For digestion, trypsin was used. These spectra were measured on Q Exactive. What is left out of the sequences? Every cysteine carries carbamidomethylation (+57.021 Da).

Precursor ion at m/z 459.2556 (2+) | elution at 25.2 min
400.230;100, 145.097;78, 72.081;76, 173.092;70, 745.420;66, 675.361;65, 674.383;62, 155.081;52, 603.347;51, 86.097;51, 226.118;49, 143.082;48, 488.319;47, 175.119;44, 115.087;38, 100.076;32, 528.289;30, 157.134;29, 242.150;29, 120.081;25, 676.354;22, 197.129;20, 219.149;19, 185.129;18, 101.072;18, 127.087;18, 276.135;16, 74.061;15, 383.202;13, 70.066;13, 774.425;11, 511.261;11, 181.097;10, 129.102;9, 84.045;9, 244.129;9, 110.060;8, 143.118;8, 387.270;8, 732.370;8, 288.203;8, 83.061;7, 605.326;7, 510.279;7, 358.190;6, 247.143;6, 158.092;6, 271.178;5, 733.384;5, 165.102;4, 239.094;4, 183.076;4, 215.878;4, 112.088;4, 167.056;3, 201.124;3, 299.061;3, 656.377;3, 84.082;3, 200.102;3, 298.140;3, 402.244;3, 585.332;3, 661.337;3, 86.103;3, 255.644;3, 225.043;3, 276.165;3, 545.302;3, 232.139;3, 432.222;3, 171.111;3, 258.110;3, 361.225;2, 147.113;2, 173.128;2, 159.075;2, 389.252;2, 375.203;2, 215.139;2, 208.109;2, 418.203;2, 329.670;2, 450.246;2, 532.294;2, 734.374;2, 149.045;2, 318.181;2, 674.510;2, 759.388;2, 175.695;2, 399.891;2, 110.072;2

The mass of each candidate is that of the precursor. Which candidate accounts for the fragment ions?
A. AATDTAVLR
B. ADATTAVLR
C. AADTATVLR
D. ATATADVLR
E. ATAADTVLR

E; ATAADTVLR.

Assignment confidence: very strong, 99%
Assignments: 72.081 (imm. V) | 74.061 (imm. T) | 86.097 (imm. L/I) | 112.088 (imm. R-NH3) | 145.097 (a2) | 155.081 (b2-H2O) | 158.092 (y1-NH3) | 173.092 (b2) | 173.128 (TV-CO internal) | 175.119 (y1) | 201.124 (TV internal) | 226.118 (b3-H2O) | 244.129 (b3) | 258.110 (AAD internal) | 271.178 (y2-NH3) | 288.203 (y2) | 387.270 (y3) | 450.246 (p-H2O(2+)) | 488.319 (y4) | 585.332 (y5-H2O) | 603.347 (y5) | 656.377 (y6-H2O) | 674.383 (y6) | 745.420 (y7)
Apparently also in the isolation window: AAVFQPGAR (2+, m/z 458.75): 143.082 (b2) | 242.150 (b3) | 400.230 (y4) | 528.289 (y5) | 675.361 (y6) | 774.425 (y7)